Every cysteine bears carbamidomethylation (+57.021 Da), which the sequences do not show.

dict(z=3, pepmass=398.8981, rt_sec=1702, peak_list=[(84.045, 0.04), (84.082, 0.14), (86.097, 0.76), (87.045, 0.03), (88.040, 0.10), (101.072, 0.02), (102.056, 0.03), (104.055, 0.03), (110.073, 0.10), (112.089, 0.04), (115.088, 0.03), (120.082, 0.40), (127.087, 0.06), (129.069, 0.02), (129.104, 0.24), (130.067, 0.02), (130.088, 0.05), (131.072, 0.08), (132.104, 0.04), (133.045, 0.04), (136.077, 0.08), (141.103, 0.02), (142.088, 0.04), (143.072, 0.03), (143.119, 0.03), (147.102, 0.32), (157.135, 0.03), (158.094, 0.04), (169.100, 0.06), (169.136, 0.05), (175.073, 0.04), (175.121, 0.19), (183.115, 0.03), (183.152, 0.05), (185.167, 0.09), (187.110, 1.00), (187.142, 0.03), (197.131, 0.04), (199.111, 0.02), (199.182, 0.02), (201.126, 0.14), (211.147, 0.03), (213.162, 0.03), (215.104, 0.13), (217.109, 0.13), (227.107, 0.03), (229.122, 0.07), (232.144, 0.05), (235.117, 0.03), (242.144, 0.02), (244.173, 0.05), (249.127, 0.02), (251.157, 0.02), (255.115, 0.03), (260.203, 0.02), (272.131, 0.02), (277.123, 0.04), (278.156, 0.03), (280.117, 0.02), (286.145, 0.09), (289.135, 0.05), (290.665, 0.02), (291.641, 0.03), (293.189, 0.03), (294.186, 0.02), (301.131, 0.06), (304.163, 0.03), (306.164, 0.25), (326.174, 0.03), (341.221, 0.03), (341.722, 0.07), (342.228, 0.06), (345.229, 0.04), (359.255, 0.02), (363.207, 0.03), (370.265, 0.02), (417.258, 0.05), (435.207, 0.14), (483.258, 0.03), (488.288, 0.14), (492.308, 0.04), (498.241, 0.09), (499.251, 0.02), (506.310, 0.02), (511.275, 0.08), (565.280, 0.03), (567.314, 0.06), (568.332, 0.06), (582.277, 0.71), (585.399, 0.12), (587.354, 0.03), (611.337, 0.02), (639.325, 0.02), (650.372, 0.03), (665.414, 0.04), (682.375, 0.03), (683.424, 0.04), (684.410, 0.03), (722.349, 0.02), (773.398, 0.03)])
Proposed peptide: YHPLPVALER
P(correct): 70%
Runners-up: none close
Precursor neutral mass: 1193.672 Da
Assignments: 84.045 immonium E-H2O | 86.097 immonium L/I | 102.056 immonium E | 110.073 immonium H | 112.089 immonium R-NH3 | 136.077 immonium Y | 158.094 y1-NH3 | 175.121 y1 | 294.186 y5 2+ | 301.131 b2 | 304.163 y2 | 488.288 y4 | 511.275 b4 | 587.354 y5 | 684.410 y6

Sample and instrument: Organism(s): Homo sapiens. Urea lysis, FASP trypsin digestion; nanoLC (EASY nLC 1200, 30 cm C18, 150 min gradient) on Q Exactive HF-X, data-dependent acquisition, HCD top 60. Experimental condition: strain: HK-2; material: cells. Digestion enzyme: trypsin. Which fragmentation method? HCD.